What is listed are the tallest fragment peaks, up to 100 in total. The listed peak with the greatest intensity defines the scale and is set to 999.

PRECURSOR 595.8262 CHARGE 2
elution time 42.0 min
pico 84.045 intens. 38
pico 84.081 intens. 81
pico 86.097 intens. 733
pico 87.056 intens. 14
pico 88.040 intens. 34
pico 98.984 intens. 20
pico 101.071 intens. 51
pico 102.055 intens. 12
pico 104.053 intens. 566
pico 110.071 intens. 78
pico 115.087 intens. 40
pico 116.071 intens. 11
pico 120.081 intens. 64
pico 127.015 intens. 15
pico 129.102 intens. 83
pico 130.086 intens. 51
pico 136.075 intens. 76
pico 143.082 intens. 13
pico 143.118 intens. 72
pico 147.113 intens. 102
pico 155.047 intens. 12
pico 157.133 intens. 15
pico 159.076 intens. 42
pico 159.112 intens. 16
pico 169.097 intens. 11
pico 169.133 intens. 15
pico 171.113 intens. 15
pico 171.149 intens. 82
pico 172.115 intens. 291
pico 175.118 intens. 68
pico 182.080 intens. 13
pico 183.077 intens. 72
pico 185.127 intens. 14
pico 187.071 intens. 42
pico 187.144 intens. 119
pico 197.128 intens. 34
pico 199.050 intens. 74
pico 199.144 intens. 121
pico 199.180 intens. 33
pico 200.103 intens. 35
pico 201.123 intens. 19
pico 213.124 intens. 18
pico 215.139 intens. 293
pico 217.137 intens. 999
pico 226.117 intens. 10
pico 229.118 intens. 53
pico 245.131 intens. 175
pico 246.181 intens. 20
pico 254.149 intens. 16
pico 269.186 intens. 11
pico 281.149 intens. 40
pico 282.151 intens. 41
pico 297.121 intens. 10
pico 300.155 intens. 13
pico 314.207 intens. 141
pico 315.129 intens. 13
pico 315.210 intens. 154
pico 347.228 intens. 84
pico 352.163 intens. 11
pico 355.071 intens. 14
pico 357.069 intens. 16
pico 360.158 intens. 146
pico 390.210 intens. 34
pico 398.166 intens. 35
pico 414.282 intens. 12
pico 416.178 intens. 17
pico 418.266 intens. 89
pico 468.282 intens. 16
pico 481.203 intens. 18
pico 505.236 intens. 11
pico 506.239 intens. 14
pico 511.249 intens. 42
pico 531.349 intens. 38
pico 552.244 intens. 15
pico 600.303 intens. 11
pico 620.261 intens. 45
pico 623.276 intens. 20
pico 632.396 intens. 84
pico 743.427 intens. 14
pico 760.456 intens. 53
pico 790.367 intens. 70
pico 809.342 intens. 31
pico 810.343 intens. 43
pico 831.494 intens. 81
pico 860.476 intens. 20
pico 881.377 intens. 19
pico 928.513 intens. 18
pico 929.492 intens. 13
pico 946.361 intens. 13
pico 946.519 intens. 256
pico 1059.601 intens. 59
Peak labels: 84.05 [imm Q-NH3], 84.08 [imm K-NH3], 86.10 [imm L/I], 88.04 [imm D], 101.07 [imm Q], 104.05 [imm M], 129.10 [y1-H2O], 130.09 [y1-NH3], 147.11 [y1], 157.13 [int. IA-CO], 159.08 [int. DA-CO], 185.13 [int. IA], 187.07 [int. DA], 187.14 [int. TI-CO], 197.13 [int. TI-H2O], 200.10 [int. AQ], 201.12 [int. TV], 215.14 [int. TI], 217.14 [a2], 229.12 [int. LD], 245.13 [b2], 246.18 [y2], 300.16 [int. LDA], 315.13 [int. DAQ], 347.23 [y3], 360.16 [b3], 416.18 [int. DAQT], 418.27 [y4], 531.35 [y5], 632.40 [y6], 743.43 [y7-NH3], 760.46 [y7], 831.49 [y8], 928.51 [y9-H2O], 929.49 [y9-NH3], 946.52 [y9], 1059.60 [y10]
First choice: MLDAQTIATVK
Match probability: 0.99
Mods: none; Chemical formula: C51H91N13O17S; Monoisotopic mass: 1189.6377 Da; Share of listed intensity explained: 68%; Cleavages seen: 10 of 10; Protein: Flavohemoprotein (hmp, Q7ABK6); Position in protein: 1-11; Protein's organism: Escherichia coli; Measured neutral mass: 1189.638 Da; Order taken from the database: none
Probable second peptide in the scan: DVHEAAADALGLDDSQR (3+), giving 175.12 [y1], 352.16 [b3], 390.21 [y3], 481.20 [b4], 505.24 [y4], 552.24 [b5], 620.26 [y5], 623.28 [b6], 790.37 [y7], 809.34 [b8]

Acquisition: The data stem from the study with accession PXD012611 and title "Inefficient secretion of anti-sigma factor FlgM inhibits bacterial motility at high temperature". The sample comes from Escherichia coli. Conditions of this sample: run type: fraction series; material: cells; pool: peptides of all growth temperatures (37°C and 42°C); extract: high pH reversed-phase peptide fraction. enzyme=trypsin. The mass spectrometer used for acquisition was Q Exactive.